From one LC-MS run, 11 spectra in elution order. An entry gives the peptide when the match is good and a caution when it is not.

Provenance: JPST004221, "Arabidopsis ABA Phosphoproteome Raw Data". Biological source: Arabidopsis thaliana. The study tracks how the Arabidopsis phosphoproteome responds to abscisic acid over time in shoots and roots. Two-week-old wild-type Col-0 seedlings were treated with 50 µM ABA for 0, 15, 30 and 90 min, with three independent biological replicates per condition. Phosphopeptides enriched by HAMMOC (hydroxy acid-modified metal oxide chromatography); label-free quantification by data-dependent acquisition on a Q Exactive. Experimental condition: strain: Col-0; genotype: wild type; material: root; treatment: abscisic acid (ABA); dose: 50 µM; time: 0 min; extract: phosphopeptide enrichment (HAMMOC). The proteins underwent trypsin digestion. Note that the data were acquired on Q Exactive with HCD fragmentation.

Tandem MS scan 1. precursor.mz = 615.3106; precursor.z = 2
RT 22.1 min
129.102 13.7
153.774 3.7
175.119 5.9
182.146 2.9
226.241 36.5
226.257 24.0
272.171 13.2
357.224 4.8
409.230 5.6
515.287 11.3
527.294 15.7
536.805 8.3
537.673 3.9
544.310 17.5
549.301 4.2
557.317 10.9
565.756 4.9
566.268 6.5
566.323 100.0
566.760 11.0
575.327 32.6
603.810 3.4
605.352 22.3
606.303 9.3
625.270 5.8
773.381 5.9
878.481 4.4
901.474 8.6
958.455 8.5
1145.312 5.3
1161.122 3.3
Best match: SLRTS[+79.9663]PVHPR (fairly high)
Precursor mass error: -0.9 ppm
Cleavages seen: 5 of 9
Order taken from the database: S1-R3, T4-S5, P6-V7
Peak identities:
566.323,p-H3PO4^2
605.352,y5
527.294,b5-H3PO4
272.171,y2
606.303,p-H2O^2
958.455,b8
175.119,y1
625.270,b5
409.230,y3
357.224,b3

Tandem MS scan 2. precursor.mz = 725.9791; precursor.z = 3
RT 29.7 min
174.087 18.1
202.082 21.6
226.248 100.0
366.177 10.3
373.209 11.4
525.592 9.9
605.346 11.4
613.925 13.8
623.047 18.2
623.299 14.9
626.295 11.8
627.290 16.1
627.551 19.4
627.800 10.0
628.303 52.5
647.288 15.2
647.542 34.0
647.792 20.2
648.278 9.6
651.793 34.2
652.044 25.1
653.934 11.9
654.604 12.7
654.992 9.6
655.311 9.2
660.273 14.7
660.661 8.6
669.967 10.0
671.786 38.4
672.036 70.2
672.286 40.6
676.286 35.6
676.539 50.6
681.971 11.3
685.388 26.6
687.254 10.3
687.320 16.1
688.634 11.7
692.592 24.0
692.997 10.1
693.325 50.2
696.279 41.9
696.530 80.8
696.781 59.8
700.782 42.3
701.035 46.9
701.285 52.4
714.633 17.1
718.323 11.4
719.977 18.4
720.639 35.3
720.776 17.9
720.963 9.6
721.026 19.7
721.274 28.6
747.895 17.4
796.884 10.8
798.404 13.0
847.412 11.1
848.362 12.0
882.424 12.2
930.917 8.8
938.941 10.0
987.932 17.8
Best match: NSNS[+79.9663]TSES[+79.9663]PIDKAPSKPEK (low); NSNS[+79.9663]TS[+79.9663]ESPIDKAPSKPEK (very low); NSNST[+79.9663]SES[+79.9663]PIDKAPSKPEK (very low)
The doubt is over which residue is modified.
Source protein: Protein ENHANCED DISEASE RESISTANCE 4 (EDR4, Q9FHK4)
Location: 557-575
Peak identities under the best match:
693.325,p-H3PO4^3
685.388,y6
202.082,b2
719.977,p-H2O^3
174.087,a2
987.932,y17^2
747.895,y14-H3PO4^2
605.346,y11^2
373.209,y3
847.412,y15^2
796.884,y14^2
938.941,y17-H3PO4^2
930.917,y16^2

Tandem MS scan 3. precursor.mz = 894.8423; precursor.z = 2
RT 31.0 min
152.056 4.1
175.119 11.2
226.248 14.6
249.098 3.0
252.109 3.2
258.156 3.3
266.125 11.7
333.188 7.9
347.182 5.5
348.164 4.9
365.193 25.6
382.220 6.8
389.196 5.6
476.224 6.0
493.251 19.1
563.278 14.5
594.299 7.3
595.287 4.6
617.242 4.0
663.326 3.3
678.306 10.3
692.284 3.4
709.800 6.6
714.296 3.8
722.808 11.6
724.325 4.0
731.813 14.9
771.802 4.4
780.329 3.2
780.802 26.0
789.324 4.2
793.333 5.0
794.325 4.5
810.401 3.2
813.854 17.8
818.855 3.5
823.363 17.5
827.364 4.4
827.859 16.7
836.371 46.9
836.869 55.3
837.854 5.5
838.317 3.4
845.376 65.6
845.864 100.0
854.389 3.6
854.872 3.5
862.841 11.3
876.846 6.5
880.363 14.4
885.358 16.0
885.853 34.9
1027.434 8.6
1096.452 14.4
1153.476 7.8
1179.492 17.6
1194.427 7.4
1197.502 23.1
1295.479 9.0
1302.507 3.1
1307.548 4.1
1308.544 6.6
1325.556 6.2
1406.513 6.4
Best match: ISEQHEM[+15.9949]QGMDMT[+79.9663]R (high)
Precursor mass error: +1.3 ppm
Cleavages seen: 4 of 13
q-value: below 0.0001
Order taken from the database: I1-H5, M7-D11, M12-T13
Peak identities:
845.864,p-H3PO4^2
885.853,p-H2O^2
862.841,p-CH4SO^2
175.119,y1
389.196,y3-H3PO4
595.287,b5
789.324,y13-H3PO4^2
617.242,y10-H3PO4^2
724.325,b6
692.284,y6-H3PO4
258.156,y2-H3PO4
1302.507,b11

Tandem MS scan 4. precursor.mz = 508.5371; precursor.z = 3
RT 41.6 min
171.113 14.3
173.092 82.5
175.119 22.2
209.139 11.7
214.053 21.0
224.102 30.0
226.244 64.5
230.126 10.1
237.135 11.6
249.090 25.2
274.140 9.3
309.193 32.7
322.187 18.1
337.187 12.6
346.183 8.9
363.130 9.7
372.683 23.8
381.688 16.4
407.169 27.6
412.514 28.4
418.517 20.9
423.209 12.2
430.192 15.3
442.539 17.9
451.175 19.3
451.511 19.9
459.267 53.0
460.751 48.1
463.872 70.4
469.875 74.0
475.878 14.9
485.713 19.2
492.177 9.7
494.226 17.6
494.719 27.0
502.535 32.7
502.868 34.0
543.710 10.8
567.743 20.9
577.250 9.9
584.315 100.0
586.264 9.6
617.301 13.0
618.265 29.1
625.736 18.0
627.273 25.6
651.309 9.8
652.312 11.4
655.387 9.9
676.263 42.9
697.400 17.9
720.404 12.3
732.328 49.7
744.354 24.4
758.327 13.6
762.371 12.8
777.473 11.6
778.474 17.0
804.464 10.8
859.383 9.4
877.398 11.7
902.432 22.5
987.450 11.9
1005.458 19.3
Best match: TATM[+15.9949]QDSS[+79.9663]FHFR (low); TATM[+15.9949]QDS[+79.9663]SFHFR (low)
The doubt is over which residue is modified.
Peak identities under the best match:
173.092,b2
676.263,y10^2
502.868,p-NH3^3
502.535,p-H2O^3
627.273,y10-H3PO4^2
175.119,y1
451.511,y10^3 M+1
451.175,y10^3
1005.458,y8-H3PO4
322.187,y2
625.736,y9^2
381.688,y6-H3PO4^2
475.878,p-H3PO4^3
762.371,y6-H3PO4
877.398,y7-H3PO4
543.710,y8-NH3^2
230.126,y3^2
492.177,int TM[+15.9949]QD
274.140,b3

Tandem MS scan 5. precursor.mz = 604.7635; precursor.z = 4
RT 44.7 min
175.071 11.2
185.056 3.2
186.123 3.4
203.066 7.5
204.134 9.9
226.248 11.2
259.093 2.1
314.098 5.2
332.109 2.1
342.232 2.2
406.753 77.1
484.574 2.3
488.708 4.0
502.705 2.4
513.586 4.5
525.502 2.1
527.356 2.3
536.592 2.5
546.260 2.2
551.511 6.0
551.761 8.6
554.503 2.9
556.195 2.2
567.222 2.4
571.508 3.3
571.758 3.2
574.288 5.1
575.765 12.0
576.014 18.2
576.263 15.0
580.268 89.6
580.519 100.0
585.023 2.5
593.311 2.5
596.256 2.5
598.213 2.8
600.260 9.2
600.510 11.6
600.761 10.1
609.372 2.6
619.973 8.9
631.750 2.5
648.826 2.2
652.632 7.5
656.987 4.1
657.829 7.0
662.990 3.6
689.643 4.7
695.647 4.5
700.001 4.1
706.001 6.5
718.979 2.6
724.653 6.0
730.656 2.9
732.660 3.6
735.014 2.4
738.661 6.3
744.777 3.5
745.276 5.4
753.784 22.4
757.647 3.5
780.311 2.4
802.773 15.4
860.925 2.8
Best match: DSEEHLS[+79.9663]SHEEEDERPLIGK (medium); DSEEHLSS[+79.9663]HEEEDERPLIGK (very low)
The doubt is over which residue is modified.
Peak identities under the best match:
580.519,p-H3PO4^4 M+1
580.268,p-H3PO4^4
406.753,y7^2
753.784,b13-H3PO4^2
802.773,b13^2
600.510,p-NH3^4
175.071,a2
600.761,p-NH3^4 M+1
204.134,y2
600.260,p-H2O^4
652.632,y16^3
203.066,b2
657.829,y11^2
738.661,y18^3
314.098,b3-H2O
513.586,y13^3
695.647,y17^3
186.123,y2-H2O
185.056,b2-H2O
598.213,b5
860.925,y15-H3PO4^2
631.750,b11-H3PO4^2
593.311,y10^2
780.311,b7-H3PO4
502.705,b9-H3PO4^2
484.574,y12^3
527.356,y5
648.826,y11-H2O^2
342.232,y6^2
332.109,b3
259.093,int EE

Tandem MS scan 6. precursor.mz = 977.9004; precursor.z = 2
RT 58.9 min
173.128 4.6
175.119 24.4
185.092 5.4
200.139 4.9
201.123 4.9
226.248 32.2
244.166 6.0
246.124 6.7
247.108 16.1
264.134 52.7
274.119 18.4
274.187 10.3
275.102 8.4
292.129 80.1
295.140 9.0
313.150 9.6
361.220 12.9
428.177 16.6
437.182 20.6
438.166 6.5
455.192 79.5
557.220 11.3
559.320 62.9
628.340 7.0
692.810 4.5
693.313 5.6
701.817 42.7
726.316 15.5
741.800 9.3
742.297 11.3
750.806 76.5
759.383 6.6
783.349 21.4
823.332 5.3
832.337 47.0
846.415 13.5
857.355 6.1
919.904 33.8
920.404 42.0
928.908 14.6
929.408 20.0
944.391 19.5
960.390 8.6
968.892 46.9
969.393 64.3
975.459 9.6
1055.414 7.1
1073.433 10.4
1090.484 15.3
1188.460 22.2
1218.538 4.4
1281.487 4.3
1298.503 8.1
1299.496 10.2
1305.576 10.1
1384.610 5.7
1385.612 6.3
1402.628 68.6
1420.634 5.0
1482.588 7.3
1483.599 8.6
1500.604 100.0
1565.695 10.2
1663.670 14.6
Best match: QYYPSQDESMS[+79.9663]PTSVR (high)
Precursor mass error: +2.4 ppm
Cleavages seen: 11 of 15
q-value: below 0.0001
Order taken from the database: Q1-Y2, P4-Q6, P12-T13
Peak identities:
1500.604,y13
292.129,b2
455.192,b3
750.806,y13^2
1402.628,y13-H3PO4
969.393,p-NH3^2
559.320,y5
264.134,a2
832.337,y14^2
968.892,p-H2O^2
701.817,y13-H3PO4^2
175.119,y1
1188.460,y10
783.349,y14-H3PO4^2
437.182,b3-H2O
929.408,p-H3PO4^2 M+1
944.391,y8
274.119,b2-H2O
428.177,int PSQD
726.316,y6
1090.484,y10-H3PO4
1663.670,y14
928.908,p-H3PO4^2
846.415,y8-H3PO4
361.220,y3
557.220,int PSQDE
742.297,y13-NH3^2
1073.433,y9
274.187,y2
1299.496,y11-NH3
1565.695,y14-H3PO4
1305.576,y12-H3PO4
975.459,y9-H3PO4
313.150,int PSQ
741.800,y13-H2O^2
295.140,int PSQ-H2O
1483.599,y13-H2O M+1
275.102,b2-NH3
1298.503,b11-H3PO4
1482.588,y13-H2O
1055.414,y9-H2O
628.340,y6-H3PO4
759.383,y7-H3PO4
438.166,b3-NH3
857.355,y7
185.092,int PS
823.332,y14-H2O^2
1218.538,y11-H3PO4

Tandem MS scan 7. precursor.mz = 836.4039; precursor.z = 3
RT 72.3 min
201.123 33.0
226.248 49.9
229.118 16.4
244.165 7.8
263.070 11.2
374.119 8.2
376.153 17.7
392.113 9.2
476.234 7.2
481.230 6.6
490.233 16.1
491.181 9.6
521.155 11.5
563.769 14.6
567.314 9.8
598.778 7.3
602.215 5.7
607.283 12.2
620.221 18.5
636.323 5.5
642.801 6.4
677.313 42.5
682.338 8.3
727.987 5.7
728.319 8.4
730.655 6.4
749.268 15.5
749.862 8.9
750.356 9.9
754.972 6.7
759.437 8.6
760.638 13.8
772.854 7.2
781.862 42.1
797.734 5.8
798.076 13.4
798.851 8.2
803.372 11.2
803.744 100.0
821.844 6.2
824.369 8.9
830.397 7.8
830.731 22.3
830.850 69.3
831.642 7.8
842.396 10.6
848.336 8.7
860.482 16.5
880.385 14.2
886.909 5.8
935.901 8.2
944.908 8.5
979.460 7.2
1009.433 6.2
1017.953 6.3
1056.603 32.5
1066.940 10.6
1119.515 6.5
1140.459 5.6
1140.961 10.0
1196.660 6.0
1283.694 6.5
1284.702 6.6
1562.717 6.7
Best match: RPETPSSSHFSAS[+79.9663]PVTSSSPLLR (fairly high)
Precursor mass error: +1.8 ppm
Cleavages seen: 8 of 22
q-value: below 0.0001
Order taken from the database: R1-S8, P14-V15, S17-R23
Peak identities:
803.744,p-H3PO4^3
677.313,b13-H3PO4^2
1056.603,y10
830.731,p-NH3^3
860.482,y8
490.233,b9^2
563.769,b10^2
607.283,b11^2
842.396,b8
824.369,b15^2
759.437,y7
682.338,y13-H2O^2
830.397,p-H2O^3
979.460,b9
481.230,b9-H2O^2
1284.702,y13-H3PO4 M+1
1283.694,y13-H3PO4
642.801,b12^2
1196.660,y12-H3PO4

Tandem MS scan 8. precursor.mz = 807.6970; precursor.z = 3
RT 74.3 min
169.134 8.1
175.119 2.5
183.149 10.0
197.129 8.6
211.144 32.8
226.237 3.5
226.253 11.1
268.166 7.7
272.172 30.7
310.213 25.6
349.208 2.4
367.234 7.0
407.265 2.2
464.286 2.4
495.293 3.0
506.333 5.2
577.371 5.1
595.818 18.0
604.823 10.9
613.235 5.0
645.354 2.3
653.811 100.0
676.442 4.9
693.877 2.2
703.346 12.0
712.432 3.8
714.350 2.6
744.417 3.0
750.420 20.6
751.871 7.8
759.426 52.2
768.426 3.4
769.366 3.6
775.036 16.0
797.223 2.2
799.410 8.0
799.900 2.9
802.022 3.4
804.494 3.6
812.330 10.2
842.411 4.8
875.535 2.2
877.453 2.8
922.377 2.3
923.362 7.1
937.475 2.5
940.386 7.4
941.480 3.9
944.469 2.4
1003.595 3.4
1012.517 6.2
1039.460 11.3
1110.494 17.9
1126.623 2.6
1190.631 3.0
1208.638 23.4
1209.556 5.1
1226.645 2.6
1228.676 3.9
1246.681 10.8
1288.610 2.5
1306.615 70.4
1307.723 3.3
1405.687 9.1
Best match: GDDDS[+79.9663]VHNVEFSGGNVHLITTK (low); GDDDSVHNVEFS[+79.9663]GGNVHLITTK (very low)
The doubt is over which residue is modified.
Peak identities under the best match:
775.036,p-H3PO4^3
799.410,y15-H2O^2
712.432,y6
802.022,p-NH3^3
799.900,y15-NH3^2
1126.623,y11
349.208,y3

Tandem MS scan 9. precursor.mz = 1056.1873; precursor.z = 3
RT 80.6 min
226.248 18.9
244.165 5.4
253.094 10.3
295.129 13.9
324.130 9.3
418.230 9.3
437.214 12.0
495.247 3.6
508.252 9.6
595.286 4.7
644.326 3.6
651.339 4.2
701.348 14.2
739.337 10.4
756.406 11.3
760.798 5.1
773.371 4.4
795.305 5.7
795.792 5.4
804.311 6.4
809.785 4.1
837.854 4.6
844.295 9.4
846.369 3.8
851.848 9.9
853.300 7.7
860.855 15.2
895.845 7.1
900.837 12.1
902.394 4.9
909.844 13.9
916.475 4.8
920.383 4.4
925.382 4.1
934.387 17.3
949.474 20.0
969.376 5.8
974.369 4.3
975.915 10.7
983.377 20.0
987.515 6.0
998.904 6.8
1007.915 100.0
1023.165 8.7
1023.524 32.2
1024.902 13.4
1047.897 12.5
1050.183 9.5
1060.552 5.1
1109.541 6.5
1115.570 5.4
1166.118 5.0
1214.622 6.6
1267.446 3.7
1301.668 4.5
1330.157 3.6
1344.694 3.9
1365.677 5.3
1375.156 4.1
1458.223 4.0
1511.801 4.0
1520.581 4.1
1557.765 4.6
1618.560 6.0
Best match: HDAIASGSPLPVQASGS[+79.9663]PLSVQASKPADSSPK (medium); HDAIASGSPLPVQAS[+79.9663]GSPLSVQASKPADSSPK (very low)
The doubt is over which residue is modified.
Peak identities under the best match:
1023.524,p-H3PO4^3
949.474,b10
701.348,y7
437.214,b4
756.406,y15^2
739.337,b8
253.094,b2
508.252,b5
1050.183,p-H2O^3
418.230,y4
324.130,b3
1109.541,y22^2
987.515,y10
244.165,y2
1115.570,y11
1365.677,y28^2
1060.552,y22-H3PO4^2
916.475,y9
595.286,b6
1557.765,b17-H3PO4
1301.668,y13
651.339,y13^2
1375.156,b28^2
1511.801,y15
1344.694,b14
1330.157,y27^2

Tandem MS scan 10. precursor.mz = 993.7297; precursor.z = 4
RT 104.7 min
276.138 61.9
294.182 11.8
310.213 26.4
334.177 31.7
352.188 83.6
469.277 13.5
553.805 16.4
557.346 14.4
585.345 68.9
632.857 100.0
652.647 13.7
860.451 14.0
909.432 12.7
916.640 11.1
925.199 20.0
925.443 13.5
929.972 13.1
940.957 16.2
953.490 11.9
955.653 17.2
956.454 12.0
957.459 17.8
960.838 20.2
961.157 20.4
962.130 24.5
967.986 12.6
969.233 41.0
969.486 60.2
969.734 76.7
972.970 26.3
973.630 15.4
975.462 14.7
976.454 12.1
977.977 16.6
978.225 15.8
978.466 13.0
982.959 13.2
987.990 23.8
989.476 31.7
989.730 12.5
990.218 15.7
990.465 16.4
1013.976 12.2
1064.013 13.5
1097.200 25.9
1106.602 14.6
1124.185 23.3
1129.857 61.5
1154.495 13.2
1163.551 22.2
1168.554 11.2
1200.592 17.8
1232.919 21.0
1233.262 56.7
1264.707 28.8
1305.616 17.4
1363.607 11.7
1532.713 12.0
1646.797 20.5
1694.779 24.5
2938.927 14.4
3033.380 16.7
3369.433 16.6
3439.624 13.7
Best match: M[+15.9949]KPLVPIDYSTEEQEAVAHGGS[+79.9663]GNTPPHLALAAEFAK (very low); M[+15.9949]KPLVPIDYSTEEQEAVAHGGSGNT[+79.9663]PPHLALAAEFAK (very low)
The doubt is over which residue is modified.
Peak identities under the best match:
632.857,y12^2
969.734,p-H3PO4^4 M+2
585.345,b5
276.138,b2
1129.857,y32^3
969.486,p-H3PO4^4 M+1
1233.262,y35^3 M+1
969.233,p-H3PO4^4
989.476,p-NH3^4
1264.707,y12
310.213,int PLV
1232.919,y35^3
1305.616,b25-H3PO4^2
557.346,a5
860.451,y18-H3PO4^2
909.432,y18^2
989.730,p-NH3^4 M+1

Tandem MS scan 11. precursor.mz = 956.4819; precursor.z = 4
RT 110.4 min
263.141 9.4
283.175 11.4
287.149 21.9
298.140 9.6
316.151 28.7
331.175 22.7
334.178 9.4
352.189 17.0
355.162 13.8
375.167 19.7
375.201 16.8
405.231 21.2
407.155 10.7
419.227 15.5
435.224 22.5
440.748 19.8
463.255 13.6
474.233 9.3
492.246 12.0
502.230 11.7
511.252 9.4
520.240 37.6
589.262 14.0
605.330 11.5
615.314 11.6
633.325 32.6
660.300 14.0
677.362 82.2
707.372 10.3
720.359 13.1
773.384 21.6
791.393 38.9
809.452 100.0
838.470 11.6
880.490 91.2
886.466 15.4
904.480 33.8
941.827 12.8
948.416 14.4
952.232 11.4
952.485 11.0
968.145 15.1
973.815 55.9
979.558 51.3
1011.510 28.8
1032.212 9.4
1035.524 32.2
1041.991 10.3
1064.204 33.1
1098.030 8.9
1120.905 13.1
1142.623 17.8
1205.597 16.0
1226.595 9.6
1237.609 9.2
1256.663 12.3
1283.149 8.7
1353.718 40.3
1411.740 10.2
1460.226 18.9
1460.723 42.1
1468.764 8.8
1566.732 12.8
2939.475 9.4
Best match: ISDFGLSALPEQGVTILKTTC[+57.0215]GT[+79.9663]PNYVAPEVLSHK (low); ISDFGLSALPEQGVTILKTT[+79.9663]C[+57.0215]GTPNYVAPEVLSHK (very low); ISDFGLSALPEQGVTILKT[+79.9663]TC[+57.0215]GTPNYVAPEVLSHK (very low); ISDFGLSALPEQGVT[+79.9663]ILKTTC[+57.0215]GTPNYVAPEVLSHK (very low)
The doubt is over which residue is modified.
Source protein: CBL-interacting serine/threonine-protein kinase 8 (CIPK8, Q9STV4)
Location: 148-182
Peak identities under the best match:
809.452,y7
880.490,y8
677.362,y12^2
973.815,y26^3
979.558,y9
1460.723,y26^2 M+1
1353.718,y12
791.393,b8
520.240,b5
904.480,b9
1064.204,y29^3
633.325,b6
1011.510,y27^3
316.151,b3
773.384,b8-H2O
405.231,y7^2
440.748,y8^2
375.167,int PNY
1460.226,y26^2
1142.623,y10
886.466,b9-H2O
355.162,int PEQ
1120.905,y31^3
720.359,b7
1256.663,y11
492.246,a5
502.230,b5-H2O
615.314,b6-H2O
605.330,a6
283.175,y5-H2O^2
952.232,p-NH3^4
952.485,p-NH3^4 M+1
407.155,int SDFG
298.140,b3-H2O
1226.595,b23-H2O^2
263.141,int YV
334.178,int YVA
511.252,int PEQGV
474.233,int PNYV
1098.030,y19^2
1283.149,y23^2